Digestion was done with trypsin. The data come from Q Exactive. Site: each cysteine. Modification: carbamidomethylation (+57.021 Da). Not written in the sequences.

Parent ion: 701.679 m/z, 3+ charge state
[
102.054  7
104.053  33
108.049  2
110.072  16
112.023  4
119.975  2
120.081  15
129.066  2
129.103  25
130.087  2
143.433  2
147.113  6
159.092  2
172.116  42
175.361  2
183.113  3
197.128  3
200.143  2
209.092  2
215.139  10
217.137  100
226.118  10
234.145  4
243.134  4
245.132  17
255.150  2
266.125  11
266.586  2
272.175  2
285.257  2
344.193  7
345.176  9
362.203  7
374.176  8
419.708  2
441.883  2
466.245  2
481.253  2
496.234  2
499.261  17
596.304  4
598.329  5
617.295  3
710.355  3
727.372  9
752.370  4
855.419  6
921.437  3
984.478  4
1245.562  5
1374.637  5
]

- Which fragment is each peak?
  y1 +K = 147.113 | y2 +S = 234.145 | y3 +Q = 362.203 | y4 +H = 499.261 | y5 +V = 598.329 | y6 +E = 727.372 | y7 +Q = 855.419 | y8 +E = 984.478 | y11 +ENF = 1374.637 | b2 +MI = 245.132 | b3 +E = 374.176 | y1-H2O = 129.103 | y1-NH3 = 130.087 | y3-H2O = 344.193 | y3-NH3 = 345.176 | y4-H2O = 481.253 | y6-NH3 = 710.355 | y7-NH3^2+ = 419.708 | y15-NH3^2+ = 921.437 | a2 = 217.137 | int. IE-CO = 215.139 | int. IE = 243.134 | int. HQ = 266.125 | immonium E = 102.054 | immonium M = 104.053 | immonium H = 110.072 | immonium F = 120.081

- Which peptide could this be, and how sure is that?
  MIELNKENFEQEVHQSK
P(correct): 99%